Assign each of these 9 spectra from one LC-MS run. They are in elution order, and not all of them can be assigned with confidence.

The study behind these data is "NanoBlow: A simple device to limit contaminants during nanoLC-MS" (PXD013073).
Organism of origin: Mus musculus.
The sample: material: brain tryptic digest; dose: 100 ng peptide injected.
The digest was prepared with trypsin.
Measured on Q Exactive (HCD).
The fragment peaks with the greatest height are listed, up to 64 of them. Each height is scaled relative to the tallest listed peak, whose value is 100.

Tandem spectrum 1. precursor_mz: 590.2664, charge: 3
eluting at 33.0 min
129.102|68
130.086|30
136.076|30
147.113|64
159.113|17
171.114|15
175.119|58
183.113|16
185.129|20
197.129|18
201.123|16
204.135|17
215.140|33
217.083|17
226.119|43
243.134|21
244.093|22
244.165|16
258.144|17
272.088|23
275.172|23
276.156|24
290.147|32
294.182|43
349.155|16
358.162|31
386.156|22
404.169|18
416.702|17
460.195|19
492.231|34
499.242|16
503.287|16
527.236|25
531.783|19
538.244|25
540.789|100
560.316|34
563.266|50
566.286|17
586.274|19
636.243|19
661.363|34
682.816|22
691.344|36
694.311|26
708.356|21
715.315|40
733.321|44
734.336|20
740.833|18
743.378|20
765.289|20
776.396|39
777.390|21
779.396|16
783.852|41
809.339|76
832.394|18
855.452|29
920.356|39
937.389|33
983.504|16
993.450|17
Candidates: {"EHHLSEVQN[Deamidated]MASEEK": 0.98}
Annotation:
129.102|68 (y1-H2O)
130.086|30 (y1-NH3)
136.076|30 (unknown)
147.113|64 (y1)
159.113|17 (unknown)
171.114|15 (unknown)
175.119|58 (unknown)
183.113|16 (unknown)
185.129|20 (unknown)
197.129|18 (unknown)
201.123|16 (unknown)
204.135|17 (unknown)
215.140|33 (unknown)
217.083|17 (unknown)
226.119|43 (unknown)
243.134|21 (unknown)
244.093|22 (unknown)
244.165|16 (unknown)
258.144|17 (y2-H2O)
272.088|23 (unknown)
275.172|23 (unknown)
276.156|24 (y2)
290.147|32 (unknown)
294.182|43 (unknown)
349.155|16 (unknown)
358.162|31 (b6-H2O++)
386.156|22 (b3-H2O)
404.169|18 (b3)
416.702|17 (b7++)
460.195|19 (y8-H2O++)
492.231|34 (y4)
499.242|16 (b4-H2O)
503.287|16 (unknown)
527.236|25 (unknown)
531.783|19 (unknown)
538.244|25 (b9++)
540.789|100 (unknown)
560.316|34 (unknown)
563.266|50 (y5)
566.286|17 (unknown)
586.274|19 (b5-H2O)
636.243|19 (unknown)
661.363|34 (unknown)
682.816|22 (unknown)
691.344|36 (unknown)
694.311|26 (y6)
708.356|21 (unknown)
715.315|40 (b6-H2O)
733.321|44 (b6)
734.336|20 (unknown)
740.833|18 (unknown)
743.378|20 (unknown)
765.289|20 (unknown)
776.396|39 (unknown)
777.390|21 (unknown)
779.396|16 (unknown)
783.852|41 (unknown)
809.339|76 (y7)
832.394|18 (b7)
855.452|29 (unknown)
920.356|39 (y8-NH3)
937.389|33 (y8)
983.504|16 (unknown)
993.450|17 (unknown)

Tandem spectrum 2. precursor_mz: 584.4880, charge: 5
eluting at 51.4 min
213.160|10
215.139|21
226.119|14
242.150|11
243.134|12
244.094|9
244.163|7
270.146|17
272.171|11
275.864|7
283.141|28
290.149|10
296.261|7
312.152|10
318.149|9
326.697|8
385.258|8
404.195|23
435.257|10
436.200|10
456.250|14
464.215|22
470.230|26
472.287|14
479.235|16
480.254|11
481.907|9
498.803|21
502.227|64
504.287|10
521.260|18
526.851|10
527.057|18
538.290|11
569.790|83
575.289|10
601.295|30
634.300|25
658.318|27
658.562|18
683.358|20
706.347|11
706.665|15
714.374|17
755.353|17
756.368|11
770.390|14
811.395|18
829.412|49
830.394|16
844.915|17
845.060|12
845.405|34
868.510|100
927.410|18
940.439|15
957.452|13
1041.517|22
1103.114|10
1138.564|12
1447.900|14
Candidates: {"SSLPTTVN[Deamidated]GYHASGTPAHPPETAHMSLR at M+1": 0.60, "SSLPTTVNGYHASGTPAHPPETAHMSLR at M+2": 0.30}
Either deamidation, or the instrument picked a heavier isotope.
Annotation for the first candidate:
213.160|10 (unknown)
215.139|21 (unknown)
226.119|14 (unknown)
242.150|11 (unknown)
243.134|12 (unknown)
244.094|9 (unknown)
244.163|7 (unknown)
270.146|17 (b3-H2O)
272.171|11 (unknown)
275.864|7 (unknown)
283.141|28 (unknown)
290.149|10 (unknown)
296.261|7 (unknown)
312.152|10 (unknown)
318.149|9 (unknown)
326.697|8 (unknown)
385.258|8 (unknown)
404.195|23 (unknown)
435.257|10 (unknown)
436.200|10 (unknown)
456.250|14 (unknown)
464.215|22 (y8-NH3++)
470.230|26 (unknown)
472.287|14 (unknown)
479.235|16 (unknown)
480.254|11 (unknown)
481.907|9 (y13+++)
498.803|21 (unknown)
502.227|64 (unknown)
504.287|10 (unknown)
521.260|18 (y9++)
526.851|10 (unknown)
527.057|18 (unknown)
538.290|11 (unknown)
569.790|83 (y10++)
575.289|10 (unknown)
601.295|30 (unknown)
634.300|25 (unknown)
658.318|27 (unknown)
658.562|18 (unknown)
683.358|20 (unknown)
706.347|11 (y20+++)
706.665|15 (unknown)
714.374|17 (y6)
755.353|17 (unknown)
756.368|11 (unknown)
770.390|14 (unknown)
811.395|18 (y23+++)
829.412|49 (unknown)
830.394|16 (unknown)
844.915|17 (y16++)
845.060|12 (y24+++)
845.405|34 (unknown)
868.510|100 (unknown)
927.410|18 (unknown)
940.439|15 (y18-NH3++)
957.452|13 (unknown)
1041.517|22 (y9)
1103.114|10 (unknown)
1138.564|12 (y10)
1447.900|14 (unknown)

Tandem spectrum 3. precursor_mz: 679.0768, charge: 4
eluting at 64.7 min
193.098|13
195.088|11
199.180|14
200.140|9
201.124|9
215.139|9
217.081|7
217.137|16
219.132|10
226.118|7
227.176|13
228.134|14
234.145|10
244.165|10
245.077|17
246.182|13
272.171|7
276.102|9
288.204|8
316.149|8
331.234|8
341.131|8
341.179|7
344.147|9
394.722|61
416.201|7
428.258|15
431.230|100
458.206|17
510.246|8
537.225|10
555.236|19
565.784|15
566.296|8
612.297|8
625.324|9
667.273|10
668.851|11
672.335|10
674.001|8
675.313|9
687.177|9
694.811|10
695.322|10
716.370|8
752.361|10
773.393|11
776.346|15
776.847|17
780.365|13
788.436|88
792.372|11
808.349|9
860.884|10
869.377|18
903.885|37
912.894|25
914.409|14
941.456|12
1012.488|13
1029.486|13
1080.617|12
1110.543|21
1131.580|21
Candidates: {"HGC[Carbamidomethyl]SLPSALC[Carbamidomethyl]HPAYADSVPTC[Carbamidomethyl]VIAK at M+2": 0.90}
Annotation:
193.098|13 (unknown)
195.088|11 (b2)
199.180|14 (unknown)
200.140|9 (y2-H2O)
201.124|9 (y2-NH3)
215.139|9 (unknown)
217.081|7 (unknown)
217.137|16 (unknown)
219.132|10 (unknown)
226.118|7 (unknown)
227.176|13 (unknown)
228.134|14 (unknown)
234.145|10 (unknown)
244.165|10 (unknown)
245.077|17 (unknown)
246.182|13 (unknown)
272.171|7 (unknown)
276.102|9 (unknown)
288.204|8 (unknown)
316.149|8 (unknown)
331.234|8 (y3)
341.131|8 (unknown)
341.179|7 (unknown)
344.147|9 (unknown)
394.722|61 (y7++)
416.201|7 (unknown)
428.258|15 (unknown)
431.230|100 (unknown)
458.206|17 (internal C[Carbamidomethyl]SLP)
510.246|8 (unknown)
537.225|10 (b5-H2O)
555.236|19 (b5)
565.784|15 (unknown)
566.296|8 (unknown)
612.297|8 (unknown)
625.324|9 (unknown)
667.273|10 (unknown)
668.851|11 (unknown)
672.335|10 (unknown)
674.001|8 (unknown)
675.313|9 (unknown)
687.177|9 (unknown)
694.811|10 (b13++)
695.322|10 (unknown)
716.370|8 (unknown)
752.361|10 (unknown)
773.393|11 (unknown)
776.346|15 (b14++)
776.847|17 (b14++ 13C)
780.365|13 (unknown)
788.436|88 (y7)
792.372|11 (unknown)
808.349|9 (unknown)
860.884|10 (unknown)
869.377|18 (b16++)
903.885|37 (b17-H2O++)
912.894|25 (b17++)
914.409|14 (unknown)
941.456|12 (unknown)
1012.488|13 (unknown)
1029.486|13 (unknown)
1080.617|12 (unknown)
1110.543|21 (unknown)
1131.580|21 (unknown)

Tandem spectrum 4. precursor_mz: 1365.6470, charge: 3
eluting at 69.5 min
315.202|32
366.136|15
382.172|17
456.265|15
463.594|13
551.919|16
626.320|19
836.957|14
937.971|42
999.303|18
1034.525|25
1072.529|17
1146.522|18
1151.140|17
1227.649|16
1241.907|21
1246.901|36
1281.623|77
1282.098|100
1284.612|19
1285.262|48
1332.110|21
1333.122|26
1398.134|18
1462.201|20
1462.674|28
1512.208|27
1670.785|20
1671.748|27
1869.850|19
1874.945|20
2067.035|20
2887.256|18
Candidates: {"IELPNSTSTEVEMTPSSEASEPVQNGNLSHNIEAADAPK at M+1": 0.45, "IELPNSTSTEVEMTPSSEASEPVQN[Deamidated]GNLSHNIEAADAPK": 0.05}
Either deamidation, or the instrument picked a heavier isotope.
Annotation for the first candidate:
315.202|32 (y3)
366.136|15 (unknown)
382.172|17 (unknown)
456.265|15 (unknown)
463.594|13 (unknown)
551.919|16 (unknown)
626.320|19 (unknown)
836.957|14 (unknown)
937.971|42 (y18++)
999.303|18 (unknown)
1034.525|25 (unknown)
1072.529|17 (b10)
1146.522|18 (unknown)
1151.140|17 (unknown)
1227.649|16 (unknown)
1241.907|21 (unknown)
1246.901|36 (unknown)
1281.623|77 (y25++)
1282.098|100 (unknown)
1284.612|19 (y37+++)
1285.262|48 (unknown)
1332.110|21 (y26++)
1333.122|26 (unknown)
1398.134|18 (unknown)
1462.201|20 (y28++)
1462.674|28 (unknown)
1512.208|27 (unknown)
1670.785|20 (unknown)
1671.748|27 (unknown)
1869.850|19 (y36++)
1874.945|20 (y18)
2067.035|20 (unknown)
2887.256|18 (unknown)

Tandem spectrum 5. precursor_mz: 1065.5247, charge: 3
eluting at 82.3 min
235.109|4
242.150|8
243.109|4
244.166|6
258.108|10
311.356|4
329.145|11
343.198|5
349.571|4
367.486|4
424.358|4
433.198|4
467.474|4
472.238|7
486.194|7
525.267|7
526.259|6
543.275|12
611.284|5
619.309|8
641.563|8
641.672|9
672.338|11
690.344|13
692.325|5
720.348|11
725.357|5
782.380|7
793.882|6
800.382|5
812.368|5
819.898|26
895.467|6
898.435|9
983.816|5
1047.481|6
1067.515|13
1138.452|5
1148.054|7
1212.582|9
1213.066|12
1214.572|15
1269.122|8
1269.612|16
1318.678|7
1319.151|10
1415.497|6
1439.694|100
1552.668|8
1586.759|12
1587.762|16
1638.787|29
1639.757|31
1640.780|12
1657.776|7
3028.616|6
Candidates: {"GGNQEAVIEGSGGELGVPGSWGLQDAAC[Carbamidomethyl]HLAR at M+2": 0.60}
Annotation:
235.109|4 (unknown)
242.150|8 (unknown)
243.109|4 (unknown)
244.166|6 (unknown)
258.108|10 (internal DAA)
311.356|4 (unknown)
329.145|11 (internal QEA)
343.198|5 (unknown)
349.571|4 (unknown)
367.486|4 (unknown)
424.358|4 (unknown)
433.198|4 (unknown)
467.474|4 (unknown)
472.238|7 (unknown)
486.194|7 (b5)
525.267|7 (unknown)
526.259|6 (unknown)
543.275|12 (unknown)
611.284|5 (unknown)
619.309|8 (unknown)
641.563|8 (unknown)
641.672|9 (unknown)
672.338|11 (unknown)
690.344|13 (y12-H2O++)
692.325|5 (unknown)
720.348|11 (unknown)
725.357|5 (unknown)
782.380|7 (unknown)
793.882|6 (unknown)
800.382|5 (unknown)
812.368|5 (unknown)
819.898|26 (y15++)
895.467|6 (unknown)
898.435|9 (b9)
983.816|5 (unknown)
1047.481|6 (unknown)
1067.515|13 (y21-NH3++)
1138.452|5 (unknown)
1148.054|7 (y23++)
1212.582|9 (y24++)
1213.066|12 (unknown)
1214.572|15 (unknown)
1269.122|8 (y25++)
1269.612|16 (unknown)
1318.678|7 (unknown)
1319.151|10 (unknown)
1415.497|6 (unknown)
1439.694|100 (unknown)
1552.668|8 (unknown)
1586.759|12 (unknown)
1587.762|16 (unknown)
1638.787|29 (y15)
1639.757|31 (unknown)
1640.780|12 (unknown)
1657.776|7 (unknown)
3028.616|6 (unknown)

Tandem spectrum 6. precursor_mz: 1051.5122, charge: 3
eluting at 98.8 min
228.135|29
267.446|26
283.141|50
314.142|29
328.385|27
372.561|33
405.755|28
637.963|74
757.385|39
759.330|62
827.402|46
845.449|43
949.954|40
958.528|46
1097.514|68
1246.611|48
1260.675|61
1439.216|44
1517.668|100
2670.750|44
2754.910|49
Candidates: {"TPDSLIAFIPGQPSPIPEVSEESEEEEPK at M+1": 0.60}
Annotation:
228.135|29 (unknown)
267.446|26 (unknown)
283.141|50 (internal PGQ)
314.142|29 (b3)
328.385|27 (unknown)
372.561|33 (unknown)
405.755|28 (unknown)
637.963|74 (unknown)
757.385|39 (unknown)
759.330|62 (y13++)
827.402|46 (unknown)
845.449|43 (b8)
949.954|40 (unknown)
958.528|46 (b9)
1097.514|68 (y20++)
1246.611|48 (unknown)
1260.675|61 (unknown)
1439.216|44 (unknown)
1517.668|100 (y13)
2670.750|44 (unknown)
2754.910|49 (unknown)

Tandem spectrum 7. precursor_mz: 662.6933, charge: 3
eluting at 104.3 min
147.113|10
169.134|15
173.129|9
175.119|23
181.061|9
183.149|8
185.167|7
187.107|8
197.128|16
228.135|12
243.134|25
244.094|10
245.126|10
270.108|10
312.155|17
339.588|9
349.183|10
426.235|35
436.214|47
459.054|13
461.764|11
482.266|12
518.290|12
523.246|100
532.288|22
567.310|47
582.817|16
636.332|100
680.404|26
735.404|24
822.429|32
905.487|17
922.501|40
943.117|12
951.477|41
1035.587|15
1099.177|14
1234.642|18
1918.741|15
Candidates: {"PVGVDVINGALESVLSSSSR": 0.99}
Annotation:
147.113|10 (unknown)
169.134|15 (a2)
173.129|9 (unknown)
175.119|23 (y1)
181.061|9 (unknown)
183.149|8 (unknown)
185.167|7 (unknown)
187.107|8 (internal SV)
197.128|16 (b2)
228.135|12 (internal IN)
243.134|25 (internal LE)
244.094|10 (unknown)
245.126|10 (y2-NH3)
270.108|10 (unknown)
312.155|17 (unknown)
339.588|9 (unknown)
349.183|10 (y3)
426.235|35 (unknown)
436.214|47 (y4)
459.054|13 (unknown)
461.764|11 (unknown)
482.266|12 (unknown)
518.290|12 (unknown)
523.246|100 (y5)
532.288|22 (unknown)
567.310|47 (b6)
582.817|16 (unknown)
636.332|100 (y6)
680.404|26 (b7)
735.404|24 (y7)
822.429|32 (y8)
905.487|17 (unknown)
922.501|40 (b10)
943.117|12 (unknown)
951.477|41 (y9)
1035.587|15 (b11)
1099.177|14 (unknown)
1234.642|18 (b13-NH3)
1918.741|15 (unknown)

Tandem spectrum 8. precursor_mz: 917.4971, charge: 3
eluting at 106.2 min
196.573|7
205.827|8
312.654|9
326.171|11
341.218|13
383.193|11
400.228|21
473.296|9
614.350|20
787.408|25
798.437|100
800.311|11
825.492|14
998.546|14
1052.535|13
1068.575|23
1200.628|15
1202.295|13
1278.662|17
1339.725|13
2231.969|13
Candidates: {"AILGPM[Oxidation]LLDQPLDGVTTSLPSPEQLK at M+1": 0.85}
Annotation:
196.573|7 (unknown)
205.827|8 (unknown)
312.654|9 (unknown)
326.171|11 (internal PLD)
341.218|13 (unknown)
383.193|11 (internal PLDG)
400.228|21 (unknown)
473.296|9 (unknown)
614.350|20 (y5)
787.408|25 (unknown)
798.437|100 (y7)
800.311|11 (unknown)
825.492|14 (b8)
998.546|14 (y9)
1052.535|13 (unknown)
1068.575|23 (b10)
1200.628|15 (y11)
1202.295|13 (unknown)
1278.662|17 (unknown)
1339.725|13 (y25++)
2231.969|13 (unknown)

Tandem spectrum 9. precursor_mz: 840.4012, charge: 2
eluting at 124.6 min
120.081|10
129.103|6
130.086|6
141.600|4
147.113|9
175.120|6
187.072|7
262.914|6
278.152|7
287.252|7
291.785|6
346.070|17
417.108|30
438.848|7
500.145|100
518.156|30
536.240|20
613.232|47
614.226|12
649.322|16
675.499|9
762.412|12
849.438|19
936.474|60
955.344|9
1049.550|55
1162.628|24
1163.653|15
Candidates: {"C[Pyro-carbamidomethyl]SDATLLSSLLEEMK": 0.70}
Annotation:
120.081|10 (unknown)
129.103|6 (y1-H2O)
130.086|6 (y1-NH3)
141.600|4 (unknown)
147.113|9 (y1)
175.120|6 (unknown)
187.072|7 (internal DA)
262.914|6 (unknown)
278.152|7 (y2)
287.252|7 (unknown)
291.785|6 (unknown)
346.070|17 (b3)
417.108|30 (b4)
438.848|7 (unknown)
500.145|100 (b5-H2O)
518.156|30 (b5)
536.240|20 (y4)
613.232|47 (b6-H2O)
614.226|12 (unknown)
649.322|16 (y5)
675.499|9 (unknown)
762.412|12 (y6)
849.438|19 (y7)
936.474|60 (y8)
955.344|9 (unknown)
1049.550|55 (y9)
1162.628|24 (y10)
1163.653|15 (unknown)